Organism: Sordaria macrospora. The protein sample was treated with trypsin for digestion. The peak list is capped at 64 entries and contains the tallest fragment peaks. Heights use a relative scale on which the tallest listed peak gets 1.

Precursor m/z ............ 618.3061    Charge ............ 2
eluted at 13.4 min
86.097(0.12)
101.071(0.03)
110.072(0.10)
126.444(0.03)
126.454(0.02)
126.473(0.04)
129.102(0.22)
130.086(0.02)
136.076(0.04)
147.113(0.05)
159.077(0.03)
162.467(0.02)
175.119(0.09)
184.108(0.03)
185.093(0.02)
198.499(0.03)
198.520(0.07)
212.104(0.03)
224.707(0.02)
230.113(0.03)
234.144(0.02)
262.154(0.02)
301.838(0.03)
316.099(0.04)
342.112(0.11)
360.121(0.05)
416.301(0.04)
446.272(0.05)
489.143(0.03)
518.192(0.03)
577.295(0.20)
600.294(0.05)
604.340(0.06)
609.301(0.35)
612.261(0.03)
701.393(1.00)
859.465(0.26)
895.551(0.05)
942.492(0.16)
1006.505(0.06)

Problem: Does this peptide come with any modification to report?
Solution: Yes, it carries oxidation on M3.

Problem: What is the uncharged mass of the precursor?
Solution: The calculation (m/z − 1.00728) × 2 returns 1234.598 Da.

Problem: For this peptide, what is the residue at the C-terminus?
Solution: R, arginine.

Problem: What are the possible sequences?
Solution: QTM[Oxidation]GTPGTALSR
Confidence: 0.99
Close rivals: none

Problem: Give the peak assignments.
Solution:
701.393,y7
609.301,p-H2O(2+)
859.465,y9
86.097,imm L/I
175.119,y1
1006.505,y10
604.340,y6
360.121,b3-NH3
446.272,y4
518.192,b5-NH3
101.071,a1
230.113,b2
159.077,int GT
212.104,b2-H2O
262.154,y2

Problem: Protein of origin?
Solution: DNA-directed RNA polymerase subunit beta (SMACR_04919, A0A8S8ZQE4), residues 728 to 739.

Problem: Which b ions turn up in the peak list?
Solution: b2.